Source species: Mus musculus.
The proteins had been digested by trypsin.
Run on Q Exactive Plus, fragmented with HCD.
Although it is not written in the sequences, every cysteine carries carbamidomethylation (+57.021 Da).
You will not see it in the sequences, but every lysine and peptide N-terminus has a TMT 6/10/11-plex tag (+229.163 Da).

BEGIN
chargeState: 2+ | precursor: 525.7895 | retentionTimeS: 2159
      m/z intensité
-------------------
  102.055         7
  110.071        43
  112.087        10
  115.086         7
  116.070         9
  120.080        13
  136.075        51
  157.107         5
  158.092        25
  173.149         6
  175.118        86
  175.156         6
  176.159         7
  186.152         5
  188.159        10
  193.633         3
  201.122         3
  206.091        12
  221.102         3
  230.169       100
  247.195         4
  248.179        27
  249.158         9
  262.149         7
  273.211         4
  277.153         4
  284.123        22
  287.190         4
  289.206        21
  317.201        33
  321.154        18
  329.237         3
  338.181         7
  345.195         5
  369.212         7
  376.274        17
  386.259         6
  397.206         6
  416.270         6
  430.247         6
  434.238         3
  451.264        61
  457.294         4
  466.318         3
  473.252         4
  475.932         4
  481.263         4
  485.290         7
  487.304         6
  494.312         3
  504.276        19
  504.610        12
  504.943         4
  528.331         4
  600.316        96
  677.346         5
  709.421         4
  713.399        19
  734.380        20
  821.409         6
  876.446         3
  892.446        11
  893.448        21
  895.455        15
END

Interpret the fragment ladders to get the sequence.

Precursor m/z 525.7895 at 2+ works out to 1049.564 Da neutral mass.

y ladder as read from the C-terminus, with water plus a proton (19.018) as the base:
y1 175.118: +156.100 = R
y2 338.181: +163.063 = Y
y3 451.264: +113.083 = L/I
y(n) 734.380: +283.116 = maybe P + W; order not shown
From the end of the y ladder to the whole peptide (MH+): 316.19 = S with the terminal +229.16

b ladder (N-terminus first), start = proton (1.007):
b1 317.201: +316.194 = S with the terminal +229.16
b3 485.290: +168.089 = maybe A + P; order not shown
b4 600.316: +115.026 = D
b5 713.399: +113.083 = L/I
From the last b ion to the whole peptide (MH+, less water): 319.16 = maybe R + Y; order not shown

Putting the steps together: S[168.089 Da]DLYR. This is not a full sequence. L = Leu or Ile.

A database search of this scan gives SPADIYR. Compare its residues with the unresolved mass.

The gap of 168.089 is PA, calculated 168.090.
Its calculated mass is 1049.571 Da, and the precursor gives 1049.564.

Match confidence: highly likely
Ion assignments: imm. R-NH3 at 112.087, imm. Y at 136.075, y1-H2O+ at 157.107, y1-NH3+ at 158.092, y1+ at 175.118, whole tag at 230.169, internal-IY-CO at 249.158, internal-IY at 277.153, internal-PAD at 284.123, a1+ at 289.206, b1+ at 317.201, y2-NH3+ at 321.154, y2+ at 338.181, a2+ at 386.259, internal-PADI at 397.206, y3-NH3+ at 434.238, y3+ at 451.264, a3+ at 457.294, b3+ at 485.290, b4+ at 600.316, b5+ at 713.399, y6+ at 734.380